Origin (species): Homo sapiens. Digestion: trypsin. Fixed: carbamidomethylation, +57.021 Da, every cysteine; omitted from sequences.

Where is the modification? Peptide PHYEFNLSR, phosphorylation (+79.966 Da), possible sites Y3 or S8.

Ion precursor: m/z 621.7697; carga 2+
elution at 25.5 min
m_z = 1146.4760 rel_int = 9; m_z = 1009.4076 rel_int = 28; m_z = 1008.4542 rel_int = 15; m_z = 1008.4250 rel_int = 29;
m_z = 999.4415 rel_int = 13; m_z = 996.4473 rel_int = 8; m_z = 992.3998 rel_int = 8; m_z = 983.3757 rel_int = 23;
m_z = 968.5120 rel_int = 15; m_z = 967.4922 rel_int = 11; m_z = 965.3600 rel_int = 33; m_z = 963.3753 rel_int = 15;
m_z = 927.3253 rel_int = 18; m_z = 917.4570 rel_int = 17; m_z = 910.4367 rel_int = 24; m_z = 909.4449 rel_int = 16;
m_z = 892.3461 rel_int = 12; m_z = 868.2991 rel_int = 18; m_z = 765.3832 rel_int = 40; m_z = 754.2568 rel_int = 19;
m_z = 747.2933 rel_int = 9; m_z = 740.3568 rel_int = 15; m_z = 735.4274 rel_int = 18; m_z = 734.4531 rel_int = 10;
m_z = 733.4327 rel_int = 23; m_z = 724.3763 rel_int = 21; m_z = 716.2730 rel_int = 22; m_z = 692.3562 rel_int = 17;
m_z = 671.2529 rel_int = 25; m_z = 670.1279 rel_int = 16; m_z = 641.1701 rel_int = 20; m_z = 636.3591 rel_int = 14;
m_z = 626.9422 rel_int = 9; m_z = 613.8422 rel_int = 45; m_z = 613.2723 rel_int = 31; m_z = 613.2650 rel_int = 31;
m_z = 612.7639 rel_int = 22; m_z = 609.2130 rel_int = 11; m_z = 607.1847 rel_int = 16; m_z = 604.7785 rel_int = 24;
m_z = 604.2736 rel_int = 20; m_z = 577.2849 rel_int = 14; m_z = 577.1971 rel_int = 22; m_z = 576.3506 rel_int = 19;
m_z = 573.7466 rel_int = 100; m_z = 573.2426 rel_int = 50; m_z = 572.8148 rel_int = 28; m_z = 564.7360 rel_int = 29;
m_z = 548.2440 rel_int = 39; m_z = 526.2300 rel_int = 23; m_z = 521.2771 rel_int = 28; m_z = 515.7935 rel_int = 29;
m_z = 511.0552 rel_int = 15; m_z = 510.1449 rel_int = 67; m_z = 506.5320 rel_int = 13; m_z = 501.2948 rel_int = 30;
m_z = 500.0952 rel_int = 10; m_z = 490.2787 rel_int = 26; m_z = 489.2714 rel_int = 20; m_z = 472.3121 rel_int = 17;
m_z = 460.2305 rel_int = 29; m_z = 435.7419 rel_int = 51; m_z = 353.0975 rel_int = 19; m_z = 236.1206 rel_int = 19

Site: Y3. Peptide: PHY[+79.9663]EFNLSR. Y3 fits y_4 at 489.2714, b_5 at 754.2568 and y_6 at 765.3832; the alternative, S8, fails to.

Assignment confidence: 99%
Peak labels: 489.27: y_4, 636.36: y_5, 765.38: y_6, 1008.43: y_7, 573.24: y_8^2, 607.18: b_4, 754.26: b_5, 868.30: b_6, 564.74: y_8-NH3^2, 963.38: b_7-H2O, 612.76: p-H2O^2, 613.27: p-NH3^2